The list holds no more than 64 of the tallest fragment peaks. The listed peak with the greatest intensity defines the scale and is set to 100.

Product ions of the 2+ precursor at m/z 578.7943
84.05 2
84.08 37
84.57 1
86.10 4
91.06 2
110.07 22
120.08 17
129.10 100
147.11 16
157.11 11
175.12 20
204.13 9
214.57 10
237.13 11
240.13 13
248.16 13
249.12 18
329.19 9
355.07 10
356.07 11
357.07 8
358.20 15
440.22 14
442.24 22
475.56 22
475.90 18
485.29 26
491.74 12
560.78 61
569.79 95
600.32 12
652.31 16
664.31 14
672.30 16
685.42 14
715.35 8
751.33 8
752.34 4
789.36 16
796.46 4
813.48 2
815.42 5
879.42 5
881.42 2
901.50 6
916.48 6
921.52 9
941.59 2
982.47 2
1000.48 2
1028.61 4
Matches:
1. RGLDDDRGPR (confidence 99%)
Monoisotopic mass: 1155.5745 Da; Error: -0.4 ppm; Intensity explained: 30%; Bonds covered: 6 of 9; From protein: Eukaryotic translation initiation factor 3 subunit A (Eif3a, P23116); Protein positions: 960-969; Organism: Mus musculus; Residues whose order the peaks leave open: G2-D4, G8-P9
Fragment annotation: L/I immonium 86.10, y1-H2O 157.11, y1 175.12, y3 329.19, b4 442.24, y4 485.29, b9^2 491.74, precursor-H2O^2 569.79, y5 600.32, b6 672.30, y6 715.35, b9 982.47, y9 1000.48

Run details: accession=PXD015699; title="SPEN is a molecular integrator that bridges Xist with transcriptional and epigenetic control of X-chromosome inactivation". Sample: Mus musculus. Sample conditions: material: nuclear extract; extract: GFP-trap immunoprecipitate. The peptides come from proteins digested with trypsin. Instrument used: Q Exactive HF-X. Fragmentation used: HCD.